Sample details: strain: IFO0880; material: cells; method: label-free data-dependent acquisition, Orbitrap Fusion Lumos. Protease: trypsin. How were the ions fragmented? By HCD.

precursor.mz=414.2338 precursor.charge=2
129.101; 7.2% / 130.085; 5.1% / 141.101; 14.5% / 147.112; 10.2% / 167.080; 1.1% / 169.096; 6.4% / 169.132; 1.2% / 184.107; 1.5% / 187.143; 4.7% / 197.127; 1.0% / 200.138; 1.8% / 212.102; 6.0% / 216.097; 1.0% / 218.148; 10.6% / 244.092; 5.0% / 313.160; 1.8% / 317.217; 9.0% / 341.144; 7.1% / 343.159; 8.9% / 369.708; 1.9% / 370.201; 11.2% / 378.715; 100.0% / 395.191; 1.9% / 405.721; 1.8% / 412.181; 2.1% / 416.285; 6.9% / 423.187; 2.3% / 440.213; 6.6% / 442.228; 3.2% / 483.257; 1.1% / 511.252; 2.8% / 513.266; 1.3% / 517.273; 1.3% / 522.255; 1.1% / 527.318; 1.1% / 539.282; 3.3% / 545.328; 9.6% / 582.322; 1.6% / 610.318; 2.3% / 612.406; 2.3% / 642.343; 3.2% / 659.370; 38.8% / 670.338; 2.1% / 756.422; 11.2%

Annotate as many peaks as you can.
147.112	y1 +K
218.148	y2 +A
317.217	y3 +V
416.285	y4 +V
545.328	y5 +E
659.370	y6 +N
756.422	y7 +P
378.715	y7^2
169.096	b2 +AP
412.181	b4 +NE
511.252	b5 +V
610.318	b6 +V
129.101	y1-H2O
130.085	y1-NH3
200.138	y2-H2O
527.318	y5-H2O
642.343	y6-NH3
369.708	y7-H2O^2
370.201	y7-NH3^2
141.101	a2
483.257	a5
582.322	a6
405.721	prec-NH3^2
184.107	internal-PN-CO
212.102	internal-PN
216.097	internal-NE-CO
244.092	internal-NE
341.144	internal-PNE
343.159	internal-NEV
440.213	internal-PNEV
442.228	internal-NEVV
539.282	internal-PNEVV

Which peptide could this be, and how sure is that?
APNEVVAK - very high, 99%

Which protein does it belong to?
60S ribosomal protein L20 (B0I71DRAFT_128737, A0A371CBJ2, Yarrowia lipolytica), residues 31 to 38; it is shared, with other genes numbering 3.

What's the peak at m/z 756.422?
You are looking at y7 at m/z 756.422, which corresponds to the last 7 residues (PNEVVAK), charge 1+.